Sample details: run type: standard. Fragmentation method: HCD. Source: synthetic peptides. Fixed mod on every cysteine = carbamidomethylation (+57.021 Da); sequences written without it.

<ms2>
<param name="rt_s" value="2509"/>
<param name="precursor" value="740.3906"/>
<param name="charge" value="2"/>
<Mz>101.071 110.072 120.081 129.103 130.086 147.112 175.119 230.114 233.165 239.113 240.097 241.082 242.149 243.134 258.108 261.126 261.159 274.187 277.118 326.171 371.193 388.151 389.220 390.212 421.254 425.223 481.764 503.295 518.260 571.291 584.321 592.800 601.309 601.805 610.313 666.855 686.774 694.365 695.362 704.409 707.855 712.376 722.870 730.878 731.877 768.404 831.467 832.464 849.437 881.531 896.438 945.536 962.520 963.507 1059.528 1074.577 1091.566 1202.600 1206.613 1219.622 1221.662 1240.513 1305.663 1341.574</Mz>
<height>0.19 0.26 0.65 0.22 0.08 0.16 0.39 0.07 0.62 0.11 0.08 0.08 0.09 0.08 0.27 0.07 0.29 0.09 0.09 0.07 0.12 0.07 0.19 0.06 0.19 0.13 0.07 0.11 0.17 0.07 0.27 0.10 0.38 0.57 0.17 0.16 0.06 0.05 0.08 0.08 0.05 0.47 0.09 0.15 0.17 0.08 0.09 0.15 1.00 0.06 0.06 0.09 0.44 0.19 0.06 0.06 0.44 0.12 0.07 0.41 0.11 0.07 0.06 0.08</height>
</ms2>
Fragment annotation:
* 175.119 = y1 +R
* 274.187 = y2 +V
* 421.254 = y3 +F
* 584.321 = y4 +Y
* 712.376 = y5 +Q
* 849.437 = y6 +H
* 425.223 = y6^2
* 962.520 = y7 +L
* 481.764 = y7^2
* 1091.566 = y8 +E
* 1219.622 = y9 +Q
* 610.313 = y9^2
* 666.855 = y10^2 +L
* 261.159 = b2 +FL
* 389.220 = b3 +Q
* 518.260 = b4 +E
* 768.404 = b6 +LH
* 1059.528 = b8 +QY
* 1305.663 = b10 +FV
* 695.362 = y5-NH3
* 1202.600 = y9-NH3
* 601.309 = y9-H2O^2
* 601.805 = y9-NH3^2
* 233.165 = a2
* 731.877 = precursor-NH3^2
* 230.114 = internal-QE-CO
* 240.097 = internal-QE-H2O
* 242.149 = internal-LQ
* 243.134 = internal-EL
* 258.108 = internal-QE
* 371.193 = internal-LQE
* 101.071 = imm(Q)
* 110.072 = imm(H)
* 120.081 = imm(F)
Candidates, best first:
1) FLQELHQYFVR (prob. 0.99)
Modified residues: none; Monoisotopic mass: 1478.7670 Da; Cleavages seen: 10 of 10; Measured neutral mass: 1478.767 Da